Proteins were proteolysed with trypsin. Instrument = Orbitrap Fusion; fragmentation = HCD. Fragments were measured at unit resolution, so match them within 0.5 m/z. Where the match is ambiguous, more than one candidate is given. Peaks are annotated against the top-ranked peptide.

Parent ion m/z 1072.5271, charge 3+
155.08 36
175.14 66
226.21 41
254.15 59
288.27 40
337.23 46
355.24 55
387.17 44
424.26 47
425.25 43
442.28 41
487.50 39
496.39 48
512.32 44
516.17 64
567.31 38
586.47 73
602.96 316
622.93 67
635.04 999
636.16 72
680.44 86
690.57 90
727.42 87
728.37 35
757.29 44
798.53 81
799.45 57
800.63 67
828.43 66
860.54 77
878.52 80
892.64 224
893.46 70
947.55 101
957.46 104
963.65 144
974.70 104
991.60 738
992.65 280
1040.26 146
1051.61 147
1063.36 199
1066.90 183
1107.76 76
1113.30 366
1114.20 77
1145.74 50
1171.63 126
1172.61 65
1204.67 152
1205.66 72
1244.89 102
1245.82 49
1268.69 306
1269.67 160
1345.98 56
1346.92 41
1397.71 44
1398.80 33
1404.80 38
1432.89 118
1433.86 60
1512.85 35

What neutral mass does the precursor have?
3214.559 Da, which is the difference m/z − 1.00728 multiplied by 3.

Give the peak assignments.
175.14 -> y1 +R | 288.27 -> y2 +L | 512.32 -> y4 +SH | 727.42 -> y6 +SQ | 798.53 -> y7 +A | 1171.63 -> y10 +PM[Oxidation]E | 586.47 -> y10^2 | 1268.69 -> y11 +P | 635.04 -> y11^2 | 1397.71 -> y12 +E | 892.64 -> y16^2 | 1113.30 -> y21^2 | 567.31 -> b5 | 680.44 -> b6 +L | 878.52 -> b8 +PT | 991.60 -> b9 +I | 496.39 -> b9^2 | 1145.74 -> b11 +PG | 622.93 -> b12^2 +V | 1432.89 -> b14 +TS | 860.54 -> b8-18 | 963.65 -> a9 | 1404.80 -> a14 | 974.70 -> b19^2 or b9-17 | 1244.89 -> b12 or b24^2 | 1066.90 -> precursor-18^3 | 728.37 -> y6 isotope | 992.65 -> b9 isotope | 1172.61 -> y10 isotope | 1269.67 -> y11 isotope | 1398.80 -> y12 isotope | 1433.86 -> b14 isotope

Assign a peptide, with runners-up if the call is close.
TPPRDLPTIPGVTSPSSDEPPM[Oxidation]EASQSHLR (confident, 99%)

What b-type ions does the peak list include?
b5, b6, b8, b9, b11, b12 and b14.